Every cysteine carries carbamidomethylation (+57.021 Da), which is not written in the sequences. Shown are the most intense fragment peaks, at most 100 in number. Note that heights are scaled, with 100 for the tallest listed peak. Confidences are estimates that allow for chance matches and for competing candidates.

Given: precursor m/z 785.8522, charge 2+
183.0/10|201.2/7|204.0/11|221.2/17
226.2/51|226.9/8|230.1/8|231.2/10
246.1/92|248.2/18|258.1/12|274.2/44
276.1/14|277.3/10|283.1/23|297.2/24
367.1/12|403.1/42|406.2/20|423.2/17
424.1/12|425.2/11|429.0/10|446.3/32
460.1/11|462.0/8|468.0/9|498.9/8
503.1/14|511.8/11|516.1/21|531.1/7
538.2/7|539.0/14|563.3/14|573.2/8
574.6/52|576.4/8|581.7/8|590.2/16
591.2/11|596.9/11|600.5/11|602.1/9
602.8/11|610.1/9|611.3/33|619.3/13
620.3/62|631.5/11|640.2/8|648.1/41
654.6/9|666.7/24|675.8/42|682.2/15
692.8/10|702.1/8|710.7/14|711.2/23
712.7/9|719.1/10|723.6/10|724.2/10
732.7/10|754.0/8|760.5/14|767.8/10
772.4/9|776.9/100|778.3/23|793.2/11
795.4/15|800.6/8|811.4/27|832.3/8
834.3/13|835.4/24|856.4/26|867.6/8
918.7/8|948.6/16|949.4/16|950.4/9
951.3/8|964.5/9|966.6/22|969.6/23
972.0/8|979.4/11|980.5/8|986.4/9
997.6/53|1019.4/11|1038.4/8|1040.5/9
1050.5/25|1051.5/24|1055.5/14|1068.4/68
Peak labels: 221.2: y2; 446.3: y4; 503.1: y5; 574.6: y6; 760.5: y8; 1055.5: y11; 274.2: b2; 403.1: b3; 516.1: b4; 573.2: b5; 811.4: b7; 997.6: b9; 1068.4: b10; 675.8: b13^2; 1038.4: y11-NH3; 979.4: b9-H2O; 1050.5: b10-H2O; 246.1: a2; 776.9: p-H2O^2; 980.5: b9-H2O+i
Possible peptides: {"CLELGHTGEAGPQAM": "very strong"}
PTMs: only the fixed ones; Calculated mass: 1569.6916 Da; Precursor mass error: -1.1 ppm; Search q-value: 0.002; Protein's organism: Mus musculus; Specificity: one end was not made by the enzyme; Residues the ladder does not order: C1-L2, H6-T7, G8-E9, P12-Q13, A14-M15

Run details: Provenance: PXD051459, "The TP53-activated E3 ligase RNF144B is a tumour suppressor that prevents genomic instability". Material from Mus musculus was analysed. The proteins were cleaved with trypsin. MS/MS on Orbitrap Eclipse, fragmentation by HCD. Fragment m/z values are accurate only to about 0.5.